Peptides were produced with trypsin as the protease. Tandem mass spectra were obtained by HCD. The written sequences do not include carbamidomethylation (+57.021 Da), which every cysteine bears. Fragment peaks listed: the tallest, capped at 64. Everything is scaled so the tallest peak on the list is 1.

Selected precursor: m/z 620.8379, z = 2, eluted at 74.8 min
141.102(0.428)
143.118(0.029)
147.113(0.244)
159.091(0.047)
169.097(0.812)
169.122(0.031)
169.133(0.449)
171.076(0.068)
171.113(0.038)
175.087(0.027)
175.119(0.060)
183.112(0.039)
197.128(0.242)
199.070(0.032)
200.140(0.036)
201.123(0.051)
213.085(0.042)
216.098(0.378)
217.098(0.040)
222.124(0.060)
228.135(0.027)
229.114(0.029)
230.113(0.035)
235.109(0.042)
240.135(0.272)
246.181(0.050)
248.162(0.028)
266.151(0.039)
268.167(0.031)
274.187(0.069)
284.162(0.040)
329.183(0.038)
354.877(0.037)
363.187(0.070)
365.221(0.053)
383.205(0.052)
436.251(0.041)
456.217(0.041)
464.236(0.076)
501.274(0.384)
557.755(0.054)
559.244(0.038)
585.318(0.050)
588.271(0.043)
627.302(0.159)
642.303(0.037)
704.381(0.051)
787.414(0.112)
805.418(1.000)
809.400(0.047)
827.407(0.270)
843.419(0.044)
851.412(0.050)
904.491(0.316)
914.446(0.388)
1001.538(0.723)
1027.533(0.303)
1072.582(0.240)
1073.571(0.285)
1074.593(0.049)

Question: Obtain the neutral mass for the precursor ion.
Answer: Result 1239.661 Da; calc: (m/z − 1.00728) × 2.

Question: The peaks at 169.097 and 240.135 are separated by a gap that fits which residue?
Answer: Gap 71.038: alanine (A), residue mass 71.037.

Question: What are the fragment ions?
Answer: 141.10 [a2]; 147.11 [y1]; 159.09 [Imm-W]; 169.10 [b2]; 169.13 [internal PV-CO]; 197.13 [internal PV]; 222.12 [b3-H2O]; 240.14 [b3]; 246.18 [y2]; 266.15 [internal PAP]; 268.17 [internal APV]; 365.22 [internal PAPV]; 383.21 [internal PVW]; 436.25 [b5]; 501.27 [y9++]; 585.32 [y11++]; 787.41 [y7-H2O]; 805.42 [y7]; 904.49 [y8]; 1001.54 [y9]; 1072.58 [y10]

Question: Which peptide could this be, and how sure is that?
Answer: APAPVWGTTNVK, 99%
Probable co-eluting peptide: TNLSSLYTSEK (2+, m/z 621.81): 216.10 [b2]; 329.18 [b3]; 363.19 [y3]; 464.24 [y4]; 627.30 [y5]; 914.45 [y8]; 1027.53 [y9]